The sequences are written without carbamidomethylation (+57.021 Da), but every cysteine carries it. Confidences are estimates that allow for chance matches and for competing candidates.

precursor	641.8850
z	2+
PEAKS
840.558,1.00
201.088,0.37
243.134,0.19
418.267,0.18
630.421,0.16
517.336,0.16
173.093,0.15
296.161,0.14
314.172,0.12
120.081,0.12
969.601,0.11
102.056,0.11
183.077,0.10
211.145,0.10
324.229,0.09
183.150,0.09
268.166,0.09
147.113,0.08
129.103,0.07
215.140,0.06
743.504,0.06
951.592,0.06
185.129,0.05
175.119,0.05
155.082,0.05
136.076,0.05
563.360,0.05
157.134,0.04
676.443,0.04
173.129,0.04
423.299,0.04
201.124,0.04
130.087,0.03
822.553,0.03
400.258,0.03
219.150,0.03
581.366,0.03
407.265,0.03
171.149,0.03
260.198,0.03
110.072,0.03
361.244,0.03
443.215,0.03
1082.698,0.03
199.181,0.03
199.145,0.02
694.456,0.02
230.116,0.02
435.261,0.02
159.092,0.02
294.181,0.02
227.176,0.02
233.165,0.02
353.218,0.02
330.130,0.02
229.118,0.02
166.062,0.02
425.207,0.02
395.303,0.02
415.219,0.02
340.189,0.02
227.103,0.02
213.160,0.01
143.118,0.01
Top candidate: EALEPLLVGTLK
Certainty: confident
Modified residues: none
Chemical formula: C59H103N13O18
Calculated mass: 1281.7544 Da
Bonds covered: 10 of 11
Protein: Cytochrome b5 heme-binding domain-containing protein (SMACR_06333, A0A8S9A207)
Location: 67-78
Taxon: Sordaria macrospora
Interpreted peaks: 840.558 [y8], 201.088 [b2], 243.134 [int LE], 418.267 [y4], 630.421 [y6], 517.336 [y5], 173.093 [a2], 296.161 [b3-H2O], 314.172 [b3], 969.601 [y9], 102.056 [a1], 183.077 [b2-H2O], 211.145 [int PL], 324.229 [int PLL], 183.150 [int PL-CO], 147.113 [y1], 129.103 [y1-H2O], 215.140 [int TL], 743.504 [y7], 951.592 [y9-H2O], 185.129 [int AL], 157.134 [int AL-CO], 423.299 [int PLLV], 130.087 [y1-NH3], 822.553 [y8-H2O], 400.258 [y4-H2O], 581.366 [int PLLVGT], 260.198 [y2], 361.244 [y3], 443.215 [b4], 199.181 [int LL-CO], 227.176 [int LL], 425.207 [b4-H2O], 415.219 [a4], 340.189 [int LEP], 227.103 [int EP], 213.160 [int LV]

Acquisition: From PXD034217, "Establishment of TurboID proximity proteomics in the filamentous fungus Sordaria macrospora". Sample: Sordaria macrospora. Experimental condition: material: mycelium; medium: Sordaria Westergaard's medium with 50 nM biotin and 40 mg/L arginine; time: 4 days growth; treatment: biotin boost 10 µM, 30 min; extract: biotin affinity purification (Strep-Tactin). Proteins were cut into peptides with trypsin. The instrument used was Q Exactive HF. The software merged each recognised isotope cluster into one peak at charge 1.